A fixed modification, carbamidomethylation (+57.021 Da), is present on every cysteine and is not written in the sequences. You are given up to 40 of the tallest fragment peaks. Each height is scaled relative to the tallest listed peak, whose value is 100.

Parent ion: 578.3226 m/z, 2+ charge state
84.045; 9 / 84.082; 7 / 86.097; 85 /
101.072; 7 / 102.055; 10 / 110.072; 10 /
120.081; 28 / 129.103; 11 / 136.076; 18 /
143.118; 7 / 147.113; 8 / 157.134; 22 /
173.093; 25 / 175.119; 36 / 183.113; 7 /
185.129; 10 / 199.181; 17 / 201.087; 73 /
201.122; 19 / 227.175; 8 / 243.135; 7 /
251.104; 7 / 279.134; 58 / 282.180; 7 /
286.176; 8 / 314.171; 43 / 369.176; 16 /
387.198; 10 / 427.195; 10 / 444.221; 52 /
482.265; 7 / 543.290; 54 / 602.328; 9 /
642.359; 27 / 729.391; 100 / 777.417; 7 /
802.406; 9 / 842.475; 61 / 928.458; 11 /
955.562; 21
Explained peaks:
imm E-H2O	84.045
imm L/I	86.097
imm E	102.055
a2	173.093
y1	175.119
internal LS-H2O	183.113
internal IL-CO	199.181
b2	201.087
internal LS	201.122
internal IL	227.175
internal EI	243.135
a3	286.176
b3	314.171
internal VGPD	369.176
y3	387.198
y4-NH3	427.195
y4	444.221
y5	543.290
y6	642.359
y7	729.391
y8	842.475
y9	955.562
Putative peptide: AEILSVVGPDR [0.99]
PTMs: none
Chemical formula: C50H86N14O17
Monoisotopic mass: 1154.6295 Da
Order not shown by the fragments: A1-E2, P9-D10

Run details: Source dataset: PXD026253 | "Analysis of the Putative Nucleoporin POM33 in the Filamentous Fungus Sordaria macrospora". Source species: Sordaria macrospora. Sample details: material: mycelium; medium: biomalt maize medium (BMM), liquid; time: 3 days growth; extract: anti-TagRFP-T pulldown, in-gel tryptic digest. The peptides come from proteins digested with trypsin. Acquisition was done on Q Exactive HF. Peaks come from MaxQuant's processed lists, in which most multiply charged fragments are given as 1+.